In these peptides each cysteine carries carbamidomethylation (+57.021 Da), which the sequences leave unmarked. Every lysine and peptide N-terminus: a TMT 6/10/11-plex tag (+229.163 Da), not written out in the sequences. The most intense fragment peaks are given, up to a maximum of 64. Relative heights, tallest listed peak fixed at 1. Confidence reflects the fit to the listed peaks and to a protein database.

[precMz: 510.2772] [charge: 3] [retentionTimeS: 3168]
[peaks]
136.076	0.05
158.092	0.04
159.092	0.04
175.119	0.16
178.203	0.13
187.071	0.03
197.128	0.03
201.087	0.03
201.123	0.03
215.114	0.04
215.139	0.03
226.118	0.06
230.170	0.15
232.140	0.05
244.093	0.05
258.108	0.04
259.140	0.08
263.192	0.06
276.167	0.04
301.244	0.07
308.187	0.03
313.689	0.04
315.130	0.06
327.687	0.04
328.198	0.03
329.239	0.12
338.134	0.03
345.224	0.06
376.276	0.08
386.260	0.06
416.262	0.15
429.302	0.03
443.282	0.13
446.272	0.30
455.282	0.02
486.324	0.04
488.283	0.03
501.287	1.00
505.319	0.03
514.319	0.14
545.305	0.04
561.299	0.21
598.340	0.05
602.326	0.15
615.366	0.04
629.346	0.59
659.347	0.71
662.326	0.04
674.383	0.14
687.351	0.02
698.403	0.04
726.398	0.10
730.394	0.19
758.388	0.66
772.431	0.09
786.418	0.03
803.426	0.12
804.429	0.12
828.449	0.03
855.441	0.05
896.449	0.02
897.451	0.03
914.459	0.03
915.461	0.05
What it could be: {"VGDPQELN(+0.98)GITR": "99%"}
Mods: deamidation on N8
Elemental formula: C62[13C]4H110N17[15N]O23
Theoretical neutral mass: 1527.8096 Da
Precursor error: +0.1 ppm
Backbone bonds with an ion: 10 of 11
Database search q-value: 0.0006
Source protein: Fatty acid synthase (Fasn, P19096)
Precursor neutral mass: 1527.810 Da
Fragment ions: 175.119 is y1; 276.167 is y2; 446.272 is y4; 561.299 is y5; 674.383 is y6; 803.426 is y7; 329.239 is b1; 386.260 is b2; 501.287 is b3; 598.340 is b4; 726.398 is b5; 855.441 is b6; 158.092 is y1-NH3; 259.140 is y2-NH3; 914.459 is y8-NH3; 301.244 is a1; 698.403 is a5; 230.170 is whole tag; 804.429 is y7 isotope

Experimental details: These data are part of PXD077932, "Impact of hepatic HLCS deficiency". Species of origin: Mus musculus. Conditions of this sample: run type: fraction series; material: liver; genotype: Hlcs floxed; time: 24 h fasted; tmt mix: eGFP-injected control and iCre-injected Hlcs liver knockout; fraction: 23. Cleaved with trypsin. Run on Orbitrap Fusion Lumos, fragmented with HCD.